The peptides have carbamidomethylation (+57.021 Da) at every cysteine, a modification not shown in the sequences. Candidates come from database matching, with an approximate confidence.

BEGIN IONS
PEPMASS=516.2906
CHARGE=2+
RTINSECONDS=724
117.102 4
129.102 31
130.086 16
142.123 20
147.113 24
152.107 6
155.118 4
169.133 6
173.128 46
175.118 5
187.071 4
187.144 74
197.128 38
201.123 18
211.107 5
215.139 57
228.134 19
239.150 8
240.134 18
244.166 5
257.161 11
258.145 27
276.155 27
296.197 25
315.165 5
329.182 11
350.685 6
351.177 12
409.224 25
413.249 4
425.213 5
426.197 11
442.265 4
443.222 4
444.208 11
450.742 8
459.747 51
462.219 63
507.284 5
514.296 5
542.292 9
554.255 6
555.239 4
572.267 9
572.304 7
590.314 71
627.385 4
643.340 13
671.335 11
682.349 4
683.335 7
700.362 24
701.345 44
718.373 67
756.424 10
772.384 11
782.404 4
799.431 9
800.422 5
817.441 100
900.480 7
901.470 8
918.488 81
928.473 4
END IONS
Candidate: ITVQKGEEK
Match confidence: 99%
Molecular formula: C44H78N12O16; Theoretical neutral mass: 1030.5659 Da; Cleavages seen: 8 of 8; Organism: Homo sapiens; Neutral mass: 1030.567 Da; Stretches of unproven order: none
Labelled peaks:
y1: 147.113
y2: 276.155
y4: 462.219
y5: 590.314
y6: 718.373
y7: 817.441
y7^2+: 409.224
y8: 918.488
y8^2+: 459.747
b2: 215.139
b4: 442.265
b6: 627.385
b7: 756.424
y1-H2O: 129.102
y1-NH3: 130.086
y2-H2O: 258.145
y4-H2O: 444.208
y5-H2O: 572.304
y6-H2O: 700.362
y6-NH3: 701.345
y6-H2O^2+: 350.685
y6-NH3^2+: 351.177
y7-H2O: 799.431
y8-H2O: 900.480
y8-NH3: 901.470
y8-H2O^2+: 450.742
b2-H2O: 197.128
b3-H2O: 296.197
a2: 187.144
parent-H2O^2+: 507.284
int. TV-CO: 173.128
int. GE: 187.071
int. TV: 201.123
int. VQ: 228.134
int. QK: 257.161
int. KGE: 315.165
int. TVQ: 329.182
int. VQKG: 413.249
int. QKGE: 443.222

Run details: Sample source (organism): Homo sapiens. The peptides come from proteins digested with trypsin. Peptides were fragmented with HCD.